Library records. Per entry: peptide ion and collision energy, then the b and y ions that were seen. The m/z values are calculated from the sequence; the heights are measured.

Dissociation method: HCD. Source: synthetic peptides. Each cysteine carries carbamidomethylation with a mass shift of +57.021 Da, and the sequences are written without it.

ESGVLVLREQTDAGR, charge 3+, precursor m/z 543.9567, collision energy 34
{175.12, 6} [y1]
{217.08, 3} [b2]
{274.10, 4} [b3]
{303.18, 34} [y3]
{373.17, 2} [b4]
{418.20, 2} [y4]
{466.73, 8} [y8(2+)]
{486.26, 5} [b5]
{519.25, 3} [y5]
{523.27, 43} [y9(2+)]
{572.81, 59} [y10(2+)]
{629.35, 100} [y11(2+)]
{647.31, 2} [y6]
{678.88, 8} [y12(2+)]
{707.39, 28} [y13(2+)]
{750.91, 11} [y14(2+)]
{776.35, 5} [y7]
{1111.61, 2} [b10]

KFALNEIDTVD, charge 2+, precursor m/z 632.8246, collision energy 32
{134.04, 34} [y1]
{233.11, 66} [y2]
{276.17, 8} [b2]
{347.21, 9} [b3]
{352.19, 20} [b6(2+)]
{460.29, 34} [b4]
{466.25, 7} [b8(2+)]
{516.77, 24} [b9(2+)]
{574.33, 14} [b5]
{703.38, 95} [b6]
{816.46, 54} [b7]
{931.49, 68} [b8]
{1032.54, 100} [b9]

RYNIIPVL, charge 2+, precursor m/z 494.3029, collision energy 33
{132.10, 15} [y1]
{231.17, 6} [y2]
{274.15, 2} [b4(2+)]
{328.22, 30} [y3]
{330.70, 6} [b5(2+)]
{434.21, 18} [b3]
{547.30, 85} [b4]
{660.38, 100} [b5]
{757.44, 1} [b6]
{856.50, 12} [b7]

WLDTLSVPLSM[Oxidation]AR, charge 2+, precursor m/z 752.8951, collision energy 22
{300.17, 13} [b2]
{415.20, 8} [b3]
{480.22, 3} [y4]
{516.25, 10} [b4]
{593.31, 1} [y5]
{629.33, 18} [b5]
{690.36, 100} [y6]
{716.36, 7} [b6]
{789.43, 17} [y7]
{815.43, 14} [b7]
{876.46, 57} [y8]
{989.54, 12} [y9]
{1090.59, 8} [y10]
{1205.62, 28} [y11]
{1318.70, 2} [y12]

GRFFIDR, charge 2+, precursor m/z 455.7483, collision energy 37
{175.12, 100} [y1]
{214.13, 18} [b2]
{290.15, 11} [y2]
{361.20, 9} [b3]
{403.23, 23} [y3]
{427.24, 2} [y6(2+)]
{508.27, 32} [b4]
{550.30, 38} [y4]
{621.35, 11} [b5]
{697.37, 46} [y5]
{736.38, 25} [b6]

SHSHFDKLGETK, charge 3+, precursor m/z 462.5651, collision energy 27
{147.11, 17} [y1]
{225.10, 83} [b2]
{248.16, 65} [y2]
{274.16, 2} [y5(2+)]
{298.63, 4} [b5(2+)]
{312.13, 7} [b3]
{338.21, 13} [y6(2+)]
{356.15, 24} [b6(2+)]
{377.20, 2} [y3]
{395.72, 5} [y7(2+)]
{420.19, 24} [b7(2+)]
{434.22, 44} [y4]
{449.19, 18} [b4]
{469.25, 14} [y8(2+)]
{476.74, 15} [b8(2+)]
{505.25, 4} [b9(2+)]
{537.78, 17} [y9(2+)]
{547.31, 38} [y5]
{569.77, 43} [b10(2+)]
{581.30, 100} [y10(2+)]
{596.26, 5} [b5]
{620.29, 12} [b11(2+)]
{649.83, 6} [y11(2+)]
{675.40, 14} [y6]
{711.28, 17} [b6]
{790.43, 12} [y7]
{839.38, 5} [b7]
{937.50, 10} [y8]

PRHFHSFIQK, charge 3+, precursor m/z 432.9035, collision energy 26
{147.11, 75} [y1]
{254.16, 25} [b2]
{275.17, 17} [y2]
{338.18, 92} [b5(2+)]
{380.21, 25} [y6(2+)]
{381.69, 58} [b6(2+)]
{388.26, 8} [y3]
{391.22, 33} [b3]
{453.75, 17} [y7(2+)]
{455.23, 100} [b7(2+)]
{511.77, 75} [b8(2+)]
{535.32, 25} [y4]
{538.29, 42} [b4]
{575.80, 67} [b9(2+)]
{622.36, 100} [y5]
{675.35, 17} [b5]
{759.41, 25} [y6]
{909.45, 8} [b7]

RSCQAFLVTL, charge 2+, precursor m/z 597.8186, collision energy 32
{132.10, 15} [y1]
{233.15, 67} [y2]
{302.14, 17} [b5(2+)]
{332.22, 2} [y3]
{375.67, 14} [b6(2+)]
{432.21, 5} [b7(2+)]
{603.27, 31} [b5]
{750.34, 72} [b6]
{863.42, 100} [b7]
{962.49, 68} [b8]
{1063.54, 7} [b9]

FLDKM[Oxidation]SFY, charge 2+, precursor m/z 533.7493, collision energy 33
{182.08, 100} [y1]
{261.16, 31} [b2]
{329.15, 16} [y2]
{369.68, 7} [b6(2+)]
{376.19, 7} [b3]
{504.28, 8} [b4]
{563.22, 7} [y4]
{651.32, 10} [b5]
{691.31, 13} [y5]
{738.35, 36} [b6]
{806.34, 58} [y6]
{885.42, 15} [b7]
{919.42, 14} [y7]